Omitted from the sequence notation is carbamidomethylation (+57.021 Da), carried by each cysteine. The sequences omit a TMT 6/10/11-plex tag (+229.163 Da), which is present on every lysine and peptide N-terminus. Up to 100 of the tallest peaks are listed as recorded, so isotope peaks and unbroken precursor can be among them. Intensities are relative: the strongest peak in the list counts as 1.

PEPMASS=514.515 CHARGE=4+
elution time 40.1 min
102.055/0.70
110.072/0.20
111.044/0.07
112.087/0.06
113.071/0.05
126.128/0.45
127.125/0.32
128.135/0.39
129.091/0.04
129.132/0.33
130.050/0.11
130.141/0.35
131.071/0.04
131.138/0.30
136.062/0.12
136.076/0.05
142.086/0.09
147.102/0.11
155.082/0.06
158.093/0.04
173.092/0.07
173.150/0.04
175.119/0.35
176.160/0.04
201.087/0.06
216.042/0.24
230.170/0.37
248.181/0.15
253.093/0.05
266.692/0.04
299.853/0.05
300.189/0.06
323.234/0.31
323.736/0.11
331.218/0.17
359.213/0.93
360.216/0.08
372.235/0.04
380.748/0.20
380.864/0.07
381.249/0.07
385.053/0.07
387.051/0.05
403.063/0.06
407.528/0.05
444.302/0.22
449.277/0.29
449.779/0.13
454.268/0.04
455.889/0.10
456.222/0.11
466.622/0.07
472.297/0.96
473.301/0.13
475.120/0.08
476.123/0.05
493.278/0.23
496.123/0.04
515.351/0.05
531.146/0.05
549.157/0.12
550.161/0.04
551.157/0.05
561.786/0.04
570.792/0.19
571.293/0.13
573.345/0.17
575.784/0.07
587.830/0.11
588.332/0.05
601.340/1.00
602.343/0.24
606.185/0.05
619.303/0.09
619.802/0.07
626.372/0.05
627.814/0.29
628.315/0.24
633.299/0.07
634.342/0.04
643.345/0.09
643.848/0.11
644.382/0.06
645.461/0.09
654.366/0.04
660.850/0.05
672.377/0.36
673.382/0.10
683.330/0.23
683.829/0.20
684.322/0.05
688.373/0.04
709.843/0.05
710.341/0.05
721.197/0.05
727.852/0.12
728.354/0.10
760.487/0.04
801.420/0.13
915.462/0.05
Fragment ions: {"102.055": "imm(E)", "110.072": "imm(H)", "112.087": "imm(R-NH3)", "126.128": "reporter", "127.125": "reporter", "128.135": "reporter", "129.132": "reporter", "130.141": "reporter", "131.138": "reporter", "136.076": "imm(Y)", "158.093": "y1-NH3", "173.092": "EA-CO internal", "175.119": "y1", "201.087": "EA internal", "216.042": "imm(Y(ph))", "230.170": "tag ion", "253.093": "HD internal", "266.692": "y2^2", "299.853": "y5^3", "323.234": "y3^2", "323.736": "y3^2 iso1", "331.218": "a1", "359.213": "b1", "360.216": "b1 iso1", "372.235": "y4-NH3^2", "380.748": "y4^2", "380.864": "y6^3", "381.249": "y4^2 iso1", "444.302": "a2", "449.277": "y5^2", "449.779": "y5^2 iso1", "472.297": "b2", "473.301": "b2 iso1", "496.123": "Y[Phospho]HD internal", "561.786": "y6-H2O^2", "570.792": "y6^2", "571.293": "y6^2 iso1", "573.345": "a3", "601.340": "b3", "602.343": "b3 iso1", "619.303": "y7-NH3^2", "619.802": "y7-NH3^2 iso1", "627.814": "y7^2", "628.315": "y7^2 iso1", "644.382": "a4", "645.461": "y3", "654.366": "b4-H2O", "672.377": "b4", "673.382": "b4 iso1", "683.330": "y8-H2O^2", "683.829": "y8-H2O^2 iso1", "727.852": "y9^2", "728.354": "y9^2 iso1", "760.487": "y4", "801.420": "b5", "915.462": "b6"}
Proposed peptide: ELEAENY[Phospho]HDIKR, 0.99
PTMs: phosphorylation on Y7 | Formula: C81[13C]8H142N21[15N]2O30P | Explained intensity: 79% | Bond coverage: 11 of 11 | Organism: Homo sapiens

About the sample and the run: Sample: Homo sapiens. The sample: strain: patient-derived xenograft line GBM22; material: glioblastoma xenograft tumour tissue; health: glioblastoma; method: TMT6plex labelling. Digestion: trypsin. How were the ions fragmented? By HCD.